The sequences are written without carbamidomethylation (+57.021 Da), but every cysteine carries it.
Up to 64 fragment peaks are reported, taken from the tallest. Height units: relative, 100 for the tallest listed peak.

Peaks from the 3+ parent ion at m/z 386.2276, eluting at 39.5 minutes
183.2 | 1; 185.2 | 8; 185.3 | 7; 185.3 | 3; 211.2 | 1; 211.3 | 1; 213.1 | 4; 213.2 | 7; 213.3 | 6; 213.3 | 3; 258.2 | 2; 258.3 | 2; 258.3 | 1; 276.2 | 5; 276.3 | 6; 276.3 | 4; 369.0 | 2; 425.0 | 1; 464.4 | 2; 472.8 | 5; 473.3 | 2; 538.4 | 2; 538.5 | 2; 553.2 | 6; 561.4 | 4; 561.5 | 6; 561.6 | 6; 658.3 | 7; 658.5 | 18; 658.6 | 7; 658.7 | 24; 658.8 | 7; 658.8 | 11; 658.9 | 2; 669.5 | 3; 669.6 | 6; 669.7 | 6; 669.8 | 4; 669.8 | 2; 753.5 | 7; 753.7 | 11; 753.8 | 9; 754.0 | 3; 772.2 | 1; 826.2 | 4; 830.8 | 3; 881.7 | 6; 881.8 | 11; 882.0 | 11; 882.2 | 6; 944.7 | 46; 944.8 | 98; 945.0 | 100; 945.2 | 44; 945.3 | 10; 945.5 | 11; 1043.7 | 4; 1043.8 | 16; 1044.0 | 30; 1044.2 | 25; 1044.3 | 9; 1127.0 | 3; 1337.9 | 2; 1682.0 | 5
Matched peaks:
y2 +EK	276.3
y7	830.8
y8 +N	945.0
y9 +V	1044.0
b2 +IV	213.3
b8	881.8
a2	185.3
Candidate peptides:
1) IVNAVLRDEK 0.85
Formula: C50H89N15O16
Theoretical neutral mass: 1155.6612 Da
Explained intensity: 24%
Bonds covered: 4 of 9
Order not shown by the fragments: A4-D8, E9-K10

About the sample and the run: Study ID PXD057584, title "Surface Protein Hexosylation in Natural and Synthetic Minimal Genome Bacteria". Species in the dataset: Mycoplasmoides genitalium G37 and Mycoplasma mycoides subsp. capri str. GM12. The protease used was trypsin. Tandem mass spectra were obtained on LTQ Orbitrap Velos Pro. Low-resolution MS/MS; allow 0.5 m/z on fragment masses.